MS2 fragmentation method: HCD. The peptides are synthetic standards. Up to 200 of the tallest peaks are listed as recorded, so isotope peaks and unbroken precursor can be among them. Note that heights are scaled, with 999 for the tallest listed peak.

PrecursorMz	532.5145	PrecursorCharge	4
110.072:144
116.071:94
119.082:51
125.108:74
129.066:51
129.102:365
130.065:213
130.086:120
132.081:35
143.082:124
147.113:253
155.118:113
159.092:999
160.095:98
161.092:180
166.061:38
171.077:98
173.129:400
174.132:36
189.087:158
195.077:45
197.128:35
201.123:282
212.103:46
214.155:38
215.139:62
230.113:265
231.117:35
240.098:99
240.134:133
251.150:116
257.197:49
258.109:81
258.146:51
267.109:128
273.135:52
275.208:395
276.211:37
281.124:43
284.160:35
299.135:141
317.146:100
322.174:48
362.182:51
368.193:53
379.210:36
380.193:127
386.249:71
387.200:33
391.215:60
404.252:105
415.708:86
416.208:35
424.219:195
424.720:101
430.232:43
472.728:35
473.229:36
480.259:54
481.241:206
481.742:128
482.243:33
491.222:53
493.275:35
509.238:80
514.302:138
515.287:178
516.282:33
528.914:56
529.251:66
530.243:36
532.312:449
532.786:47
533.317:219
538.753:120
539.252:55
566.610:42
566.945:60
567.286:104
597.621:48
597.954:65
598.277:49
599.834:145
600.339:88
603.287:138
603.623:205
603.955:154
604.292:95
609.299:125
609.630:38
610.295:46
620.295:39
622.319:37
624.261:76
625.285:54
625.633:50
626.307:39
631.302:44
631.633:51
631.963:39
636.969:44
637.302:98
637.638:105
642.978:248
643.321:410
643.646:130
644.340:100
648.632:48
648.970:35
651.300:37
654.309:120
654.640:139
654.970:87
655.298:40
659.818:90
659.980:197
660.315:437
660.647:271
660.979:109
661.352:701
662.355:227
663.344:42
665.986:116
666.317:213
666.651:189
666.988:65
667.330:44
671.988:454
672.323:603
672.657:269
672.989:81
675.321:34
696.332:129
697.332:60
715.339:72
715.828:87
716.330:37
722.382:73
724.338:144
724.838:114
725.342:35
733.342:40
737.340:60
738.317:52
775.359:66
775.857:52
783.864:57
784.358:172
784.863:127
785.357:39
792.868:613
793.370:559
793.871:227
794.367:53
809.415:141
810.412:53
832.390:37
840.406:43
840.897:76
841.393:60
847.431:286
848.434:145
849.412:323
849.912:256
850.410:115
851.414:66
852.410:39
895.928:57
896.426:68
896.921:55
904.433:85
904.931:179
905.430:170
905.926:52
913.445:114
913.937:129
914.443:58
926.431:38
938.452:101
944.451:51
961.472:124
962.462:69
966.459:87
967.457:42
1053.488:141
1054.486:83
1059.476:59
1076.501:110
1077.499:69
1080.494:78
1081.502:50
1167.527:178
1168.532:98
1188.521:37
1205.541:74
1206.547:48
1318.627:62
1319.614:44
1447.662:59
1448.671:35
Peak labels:
147.113 → y1 +K
275.208 → y2 +K
404.252 → y3 +E
661.352 → y5 +EQ
847.431 → y6 +W
424.219 → y6(2+)
961.472 → y7 +N
481.241 → y7(2+)
1076.501 → y8 +D
538.753 → y8(2+)
1205.541 → y9 +E
1318.627 → y10 +L
659.818 → y10(2+)
1447.662 → y11 +E
724.338 → y11(2+)
792.868 → y12(2+) +H
528.914 → y12(3+)
849.412 → y13(2+) +I
566.610 → y13(3+)
913.445 → y14(2+) +Q
609.299 → y14(3+)
642.978 → y15(3+) +T
671.988 → y16(3+) +S
201.123 → b2 +LS
430.232 → b4 +TQ
809.415 → b7 +IHE
129.102 → y1-18
130.086 → y1-17
257.197 → y2-18
514.302 → y4-18
515.287 → y4-17
258.146 → y4-17(2+)
322.174 → y5-18(2+)
415.708 → y6-17(2+)
944.451 → y7-17
472.728 → y7-17(2+)
1059.476 → y8-17
530.243 → y8-17(2+)
1188.521 → y9-17
651.300 → y10-17(2+)
715.339 → y11-18(2+)
715.828 → y11-17(2+)
783.864 → y12-18(2+)
784.358 → y12-17(2+)
840.406 → y13-18(2+)
840.897 → y13-17(2+)
904.433 → y14-18(2+)
904.931 → y14-17(2+)
284.160 → b3-18
663.344 → b6-17
173.129 → a2
161.092 → int(ST-28)
171.077 → int(ST-18)
189.087 → int(ST)
212.103 → int(TQ-18)
230.113 → int(TQ)
240.098 → int(EQ-18)
251.150 → int(IH)
258.109 → int(EQ)
267.109 → int(HE)
299.135 → int(STQ-18)
317.146 → int(STQ)
362.182 → int(IHE-18)
379.210 → int(QIH)
380.193 → int(IHE)
480.259 → int(TQIH)
493.275 → int(IHEL)
509.238 → int(HELE)
110.072 → immonium H
159.092 → immonium W
160.095 → immonium W M+1
174.132 → a2 M+1
231.117 → int(TQ) M+1
276.211 → y2 M+1
416.208 → y6-17(2+) M+1
424.720 → y6(2+) M+1
473.229 → y7-17(2+) M+1
481.742 → y7(2+) M+1
482.243 → y7(2+) M+2
529.251 → y12(3+) M+1
539.252 → y8(2+) M+1
566.945 → y13(3+) M+1
609.630 → y14(3+) M+1
662.355 → y5 M+1
672.323 → y16(3+) M+1
672.657 → y16(3+) M+2
672.989 → y16(3+) M+3
716.330 → y11-17(2+) M+1
724.838 → y11(2+) M+1
725.342 → y11(2+) M+2
784.863 → y12-17(2+) M+1
793.370 → y12(2+) M+1
793.871 → y12(2+) M+2
794.367 → y12(2+) M+3
810.412 → b7 M+1
841.393 → y13-17(2+) M+1
848.434 → y6 M+1
849.912 → y13(2+) M+1
850.410 → y13(2+) M+2
905.430 → y14-17(2+) M+1
905.926 → y14-17(2+) M+2
1077.499 → y8 M+1
1206.547 → y9 M+1
1448.671 → y11 M+1
Match: LSTQIHELEDNWEQEKK, confident, 99%
Modified residues: none; Chemical formula: C92H143N25O33; Calculated monoisotopic mass: 2126.0280 Da; Error: +0.4 ppm; Bonds covered: 15 of 16; Precursor neutral mass: 2126.029 Da